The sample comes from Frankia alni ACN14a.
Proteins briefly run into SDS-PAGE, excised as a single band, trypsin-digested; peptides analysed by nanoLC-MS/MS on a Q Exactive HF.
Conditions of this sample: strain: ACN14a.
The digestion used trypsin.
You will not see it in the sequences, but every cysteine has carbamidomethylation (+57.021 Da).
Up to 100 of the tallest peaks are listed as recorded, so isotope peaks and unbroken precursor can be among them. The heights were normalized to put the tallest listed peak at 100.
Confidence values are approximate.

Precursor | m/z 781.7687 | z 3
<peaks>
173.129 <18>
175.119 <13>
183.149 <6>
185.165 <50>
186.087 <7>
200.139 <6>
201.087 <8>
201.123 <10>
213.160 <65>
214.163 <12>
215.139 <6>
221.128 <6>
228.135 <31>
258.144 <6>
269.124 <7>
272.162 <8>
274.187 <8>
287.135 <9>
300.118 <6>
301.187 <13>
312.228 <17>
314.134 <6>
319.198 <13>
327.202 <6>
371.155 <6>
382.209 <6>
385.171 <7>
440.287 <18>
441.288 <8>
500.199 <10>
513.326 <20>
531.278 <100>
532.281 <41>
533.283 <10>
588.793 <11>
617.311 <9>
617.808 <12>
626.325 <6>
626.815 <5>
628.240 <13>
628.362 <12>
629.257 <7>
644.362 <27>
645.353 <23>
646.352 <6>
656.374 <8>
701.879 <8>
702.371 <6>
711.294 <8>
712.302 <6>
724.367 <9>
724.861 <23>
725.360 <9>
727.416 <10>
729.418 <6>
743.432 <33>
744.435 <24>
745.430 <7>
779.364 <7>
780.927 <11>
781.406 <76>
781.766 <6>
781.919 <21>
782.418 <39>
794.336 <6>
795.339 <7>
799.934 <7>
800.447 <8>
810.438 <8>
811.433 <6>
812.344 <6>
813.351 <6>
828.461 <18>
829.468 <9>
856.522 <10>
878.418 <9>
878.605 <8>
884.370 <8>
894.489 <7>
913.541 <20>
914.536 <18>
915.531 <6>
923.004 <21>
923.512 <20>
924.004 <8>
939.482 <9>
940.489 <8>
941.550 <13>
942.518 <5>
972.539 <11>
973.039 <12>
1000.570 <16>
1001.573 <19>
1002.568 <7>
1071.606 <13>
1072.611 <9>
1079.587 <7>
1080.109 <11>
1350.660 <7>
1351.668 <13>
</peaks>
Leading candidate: GQTLVGPHRDDLLLTVDGLPAR 0.90
Modified residues: none; Formula: C102H171N31O32; Monoisotopic mass: 2342.2706 Da; Mass error: +5.8 ppm; From protein: DNA replication and repair protein RecF (recF, Q0RUP6); Protein's organism: Frankia alni; Neutral mass: 2342.284 Da; Residues whose order the peaks leave open: G1-Q2, P7-D10, V16-A21
Identified fragments:
175.12 y1
186.09 b2
269.12 b3-H2O
287.14 b3
382.21 b4-H2O
531.28 b10^2
588.79 b11^2
701.88 b13^2
727.42 y7
781.77 p^3
799.93 b15-H2O^2
810.44 y8-H2O
828.46 y8
829.47 y8+i
894.49 y16^2
923.00 y17^2
923.51 y17^2+i
941.55 y9
972.54 y18^2
973.04 y18^2+i
Further peaks fit a co-eluting peptide: IVVQPSDAEQTTASGIVIPDTAK (3+), giving b2 213.16, b3 312.23, y3 319.20, b4 440.29, y6 644.36, y7 743.43, y9 913.54, b9 939.48, y10 1000.57, y11 1071.61